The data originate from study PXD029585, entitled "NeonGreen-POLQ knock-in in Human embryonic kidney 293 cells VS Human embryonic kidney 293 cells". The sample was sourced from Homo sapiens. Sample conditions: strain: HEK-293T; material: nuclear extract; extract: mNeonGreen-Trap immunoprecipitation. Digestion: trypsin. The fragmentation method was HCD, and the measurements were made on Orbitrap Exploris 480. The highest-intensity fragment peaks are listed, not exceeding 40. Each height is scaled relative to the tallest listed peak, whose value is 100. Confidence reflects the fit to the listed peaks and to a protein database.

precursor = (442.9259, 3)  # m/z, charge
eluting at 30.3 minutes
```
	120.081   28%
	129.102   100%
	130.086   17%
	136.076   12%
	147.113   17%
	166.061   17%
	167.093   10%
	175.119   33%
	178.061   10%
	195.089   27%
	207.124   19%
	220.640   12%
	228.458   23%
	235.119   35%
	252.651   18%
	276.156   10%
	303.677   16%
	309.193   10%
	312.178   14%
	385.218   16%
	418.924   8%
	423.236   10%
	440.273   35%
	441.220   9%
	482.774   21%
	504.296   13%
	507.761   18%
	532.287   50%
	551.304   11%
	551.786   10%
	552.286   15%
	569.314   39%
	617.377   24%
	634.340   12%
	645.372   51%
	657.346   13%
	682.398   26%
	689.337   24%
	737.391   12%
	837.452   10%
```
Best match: LRDFLLEHRK
Confidence in the match: very high, 99%
Elemental formula: C60H99N19O15
Matched intensity: 53%
Bond coverage: 6 of 9
Taxon: Homo sapiens
Observed mass: 1325.756 Da
Stretches of unproven order: L1-D3, H8-R9
Identified fragments:
```
	120.081   28% Imm-F
	129.102   100% y1-H2O
	130.086   17% y1-NH3
	136.076   12% ?
	147.113   17% y1
	166.061   17% ?
	167.093   10% ?
	175.119   33% ?
	178.061   10% ?
	195.089   27% ?
	207.124   19% ?
	220.640   12% y3++
	228.458   23% ?
	235.119   35% ?
	252.651   18% ?
	276.156   10% y4-H2O++
	303.677   16% ?
	309.193   10% ?
	312.178   14% ?
	385.218   16% b3
	418.924   8% ?
	423.236   10% ?
	440.273   35% y3
	441.220   9% ?
	482.774   21% ?
	504.296   13% ?
	507.761   18% ?
	532.287   50% b4
	551.304   11% y4-H2O
	551.786   10% ?
	552.286   15% y4-NH3
	569.314   39% y4
	617.377   24% a5
	634.340   12% ?
	645.372   51% b5
	657.346   13% ?
	682.398   26% y5
	689.337   24% ?
	737.391   12% ?
	837.452   10% ?
```